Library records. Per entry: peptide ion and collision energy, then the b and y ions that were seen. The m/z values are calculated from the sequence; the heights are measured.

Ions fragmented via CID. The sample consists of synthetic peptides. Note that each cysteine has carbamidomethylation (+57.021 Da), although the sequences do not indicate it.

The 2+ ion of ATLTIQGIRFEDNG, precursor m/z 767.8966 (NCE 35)
286.176 55 b3
305.109 79 y3
387.224 91 b4
434.152 35 y4
454.217 96 y8^2+
477.790 23 b9^2+
500.308 218 b5
518.246 20 y9^2+
551.324 57 b10^2+
581.220 386 y5
615.846 97 b11^2+
625.312 73 y11^2+
628.366 177 b6
673.359 218 b12^2+
685.388 142 b7
730.381 447 b13^2+
732.378 169 y13^2+
737.321 999 y6
798.472 159 b8
850.405 134 y7
907.427 646 y8
954.573 645 b9
1035.485 604 y9
1101.641 233 b10
1148.569 147 y10
1230.684 344 b11
1249.617 105 y11
1345.711 118 b12
1362.701 20 y12

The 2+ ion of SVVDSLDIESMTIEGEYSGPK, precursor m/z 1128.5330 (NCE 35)
388.219 106 y4
401.203 14 b4
488.235 42 b5
551.282 207 y5
601.319 49 b6
606.284 24 y11^2+
680.325 177 y6
714.322 82 y13^2+
716.346 137 b7
737.346 725 y7
828.377 24 y15^2+
829.430 200 b8
866.389 888 y8
884.919 48 y16^2+
928.435 5 y17^2+
958.473 142 b9
979.473 520 y9
1035.483 159 y19^2+
1045.505 226 b10
1080.521 999 y10
1176.545 208 b11
1211.561 298 y11
1277.593 125 b12
1298.593 863 y12
1390.677 86 b13
1427.636 749 y13
1519.720 207 b14
1540.720 209 y14
1576.741 142 b15
1655.747 218 y15
1705.784 58 b16
1768.831 73 y16
1855.863 19 y17
1868.847 47 b17
1955.879 78 b18
1970.890 28 y18

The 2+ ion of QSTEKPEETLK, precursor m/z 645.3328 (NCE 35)
216.098 31 b2
260.197 67 y2
310.169 5 y5^2+
317.146 14 b3
336.172 2 b6^2+
361.245 164 y3
422.742 56 y7^2+
446.188 102 b4
465.214 26 b8^2+
490.287 190 y4
515.738 65 b9^2+
537.787 215 y9^2+
572.280 142 b10^2+
574.283 64 b5
581.304 201 y10^2+
619.330 247 y5
671.336 34 b6
716.383 999 y6
800.378 81 b7
844.477 332 y7
929.421 60 b8
973.520 125 y8
1030.469 45 b9
1074.568 168 y9
1143.553 190 b10
1161.600 53 y10

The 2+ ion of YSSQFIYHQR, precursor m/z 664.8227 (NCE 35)
251.103 75 b2
303.178 166 y2
338.135 15 b3
432.230 55 y6^2+
440.236 368 y3
466.193 65 b4
496.259 72 y7^2+
539.775 523 y8^2+
583.291 385 y9^2+
603.300 999 y4
613.262 113 b5
716.384 487 y5
726.346 88 b6
863.452 799 y6
889.409 50 b7
991.511 122 y7
1026.468 201 b8
1078.543 89 y8
1154.526 82 b9
1165.575 21 y9

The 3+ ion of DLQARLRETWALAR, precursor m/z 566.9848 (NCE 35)
175.119 69 y1
180.124 1 y3^2+
215.642 2 y4^2+
229.118 57 b2
246.156 21 y2
308.682 5 y5^2+
349.203 5 b6^2+
357.177 18 b3
359.206 63 y6^2+
359.240 63 y3
423.727 3 y7^2+
427.254 105 b7^2+
428.214 17 b4
430.277 160 y4
491.775 119 b8^2+
501.778 38 y8^2+
542.299 48 b9^2+
558.320 86 y9^2+
584.315 39 b5
616.357 147 y5
635.339 50 b10^2+
636.370 23 y10^2+
670.857 281 b11^2+
671.889 88 y11^2+
697.399 54 b6
717.404 151 y6
727.399 999 b12^2+
735.918 28 y12^2+
762.918 503 b13^2+
792.460 4 y13^2+
846.447 101 y7
853.500 4 b7
982.543 1 b8
1002.548 3 y8
1083.591 2 b9
1115.632 1 y9
1340.707 1 b11
1453.791 1 b12

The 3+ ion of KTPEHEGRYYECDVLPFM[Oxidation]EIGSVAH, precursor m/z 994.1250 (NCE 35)
292.164 1 y6^2+
297.156 1 b5^2+
326.182 4 y3
327.203 3 b3
390.188 2 b7^2+
413.214 9 y4
430.203 1 y8^2+
456.245 5 b4
468.238 4 b8^2+
470.236 29 y5
549.770 1 b9^2+
552.263 57 y10^2+
583.320 22 y6
593.304 5 b5
608.805 36 y11^2+
631.302 11 b10^2+
658.339 2 y12^2+
695.823 32 b11^2+
712.362 21 y7
722.347 12 b6
775.838 12 b12^2+
779.368 4 b7
833.352 173 b13^2+
859.398 46 y8
860.389 37 y15^2+
882.886 280 b14^2+
935.469 10 b8
939.428 999 b15^2+
1006.466 16 y9
1023.453 2 y17^2+
1061.489 32 b17^2+
1098.533 13 b9
1101.503 4 y18^2+
1103.519 504 y10
1130.014 48 y19^2+
1135.006 12 b18^2+
1194.535 20 y20^2+
1199.528 54 b19^2+
1216.603 96 y11
1256.070 60 b20^2+
1261.596 6 b10
1263.065 70 y21^2+
1284.580 25 b21^2+
1315.672 59 y12
1328.096 33 b22^2+
1376.113 223 y23^2+
1377.630 169 b23^2+
1390.639 11 b11
1413.149 249 b24^2+
1426.636 20 y24^2+
1430.698 9 y13
1550.669 1 b12
1590.729 10 y14
1665.696 5 b13
1719.772 4 y15
1764.765 8 b14
1877.849 25 b15
1882.835 1 y16

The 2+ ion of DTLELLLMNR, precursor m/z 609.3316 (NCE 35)
175.119 14 y1
217.082 24 b2
289.162 337 y2
330.166 33 b3
380.231 4 y6^2+
420.202 999 y3
444.752 15 y7^2+
459.209 205 b4
501.294 162 y8^2+
533.286 905 y4
551.818 13 y9^2+
572.293 376 b5
646.370 505 y5
685.377 757 b6
759.455 362 y6
798.461 871 b7
888.497 250 y7
929.501 465 b8
1001.581 74 y8
1043.544 75 b9

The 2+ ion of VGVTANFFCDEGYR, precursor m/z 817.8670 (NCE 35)
256.166 6 b3
338.182 30 y2
357.213 25 b4
395.204 127 y3
428.250 74 b5
524.246 184 y4
542.293 43 b6
547.224 7 y8^2+
604.245 59 y9^2+
639.273 197 y5
689.362 96 b7
690.288 243 y11^2+
739.822 127 y12^2+
768.333 70 y13^2+
799.304 559 y6
836.430 41 b8
946.372 999 y7
996.461 39 b9
1093.441 448 y8
1111.488 124 b10
1207.484 594 y9
1240.530 68 b11
1278.521 271 y10
1297.552 26 b12
1379.568 149 y11
1460.615 45 b13
1478.637 3 y12
1535.658 4 y13

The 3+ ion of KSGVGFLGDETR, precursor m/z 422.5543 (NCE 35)
138.587 1 y2^2+
175.119 10 y1
203.108 3 y3^2+
215.126 30 b5^2+
216.134 10 b2
260.622 58 y4^2+
273.156 3 b3
276.167 66 y2
289.132 284 y5^2+
345.674 687 y6^2+
372.224 23 b4
373.713 168 b8^2+
405.209 128 y3
419.209 1 y7^2+
429.246 25 b5
431.227 47 b9^2+
447.719 31 y8^2+
495.748 50 b10^2+
497.254 8 y9^2+
520.236 190 y4
525.764 6 y10^2+
546.272 14 b11^2+
569.280 4 y11^2+
576.314 428 b6
577.258 999 y5
689.398 189 b7
690.342 128 y6
746.420 21 b8
837.410 1 y7
861.446 3 b9
894.432 1 y8
990.489 1 b10
993.500 1 y9

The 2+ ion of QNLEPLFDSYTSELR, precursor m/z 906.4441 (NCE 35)
288.203 20 y2
356.193 36 b3
417.246 12 y3
428.214 1 y7^2+
485.235 156 b4
504.278 36 y4
559.262 3 y9^2+
582.288 4 b5
605.325 71 y5
664.330 257 y11^2+
695.372 19 b6
728.851 15 y12^2+
768.389 41 y6
785.393 9 y13^2+
842.415 47 y14^2+
842.441 47 b7
855.421 112 y7
957.468 26 b8
970.448 236 y8
1044.500 9 b9
1117.516 182 y9
1207.563 12 b10
1230.600 21 y10
1308.611 11 b11
1327.653 999 y11
1395.643 5 b12
1456.695 113 y12
1524.685 6 b13
1569.780 37 y13
1637.769 8 b14
1683.822 1 y14

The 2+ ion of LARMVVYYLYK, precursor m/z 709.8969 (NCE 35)
310.176 285 y2
341.230 44 b3
375.197 2 y5^2+
417.239 16 b7^2+
423.260 116 y3
472.270 14 b4
498.770 80 b8^2+
555.312 36 b9^2+
571.338 61 b5
586.324 127 y4
617.836 43 y9^2+
653.355 31 y10^2+
670.407 171 b6
749.387 115 y5
833.470 278 b7
848.455 59 y6
947.524 43 y7
996.534 495 b8
1078.564 68 y8
1109.618 999 b9
1234.665 2 y9
1272.681 406 b10
1305.702 1 y10

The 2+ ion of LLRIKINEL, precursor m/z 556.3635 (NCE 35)
227.175 51 b2
261.145 27 y2
308.687 2 y5^2+
312.731 10 b5^2+
365.229 7 y6^2+
369.273 51 b6^2+
375.187 79 y3
383.277 290 b3
426.295 134 b7^2+
443.279 49 y7^2+
488.271 50 y4
490.816 391 b8^2+
496.361 186 b4
499.821 999 y8^2+
616.366 77 y5
624.456 505 b5
729.451 90 y6
737.540 495 b6
851.583 232 b7
885.552 73 y7
980.625 17 b8
998.636 19 y8